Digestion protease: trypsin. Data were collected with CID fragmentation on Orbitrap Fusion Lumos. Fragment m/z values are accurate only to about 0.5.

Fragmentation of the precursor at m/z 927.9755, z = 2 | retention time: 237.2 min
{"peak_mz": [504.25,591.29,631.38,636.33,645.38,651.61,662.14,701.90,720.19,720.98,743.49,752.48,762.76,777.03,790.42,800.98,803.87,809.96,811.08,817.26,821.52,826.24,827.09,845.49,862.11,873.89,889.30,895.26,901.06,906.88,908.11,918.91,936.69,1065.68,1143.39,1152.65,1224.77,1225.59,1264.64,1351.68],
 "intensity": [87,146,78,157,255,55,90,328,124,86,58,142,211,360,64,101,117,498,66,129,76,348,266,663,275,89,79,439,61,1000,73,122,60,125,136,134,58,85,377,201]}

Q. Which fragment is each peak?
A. 790.42 is y7; 821.52 is b5; 936.69 is b6 +D; 1065.68 is b7 +E; 1152.65 is b8 +S; 645.38 is b9 2+ +H; 701.90 is b10 2+ +I; 752.48 is b11 2+ +T; 809.96 is b12 2+ +D; 845.49 is b13 2+ +A; 918.91 is prec-H2O 2+

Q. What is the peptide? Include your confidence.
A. [TMT6plex]-AFIFIDESHITDAF (very strong, 99%)

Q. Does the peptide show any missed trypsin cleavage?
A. None present.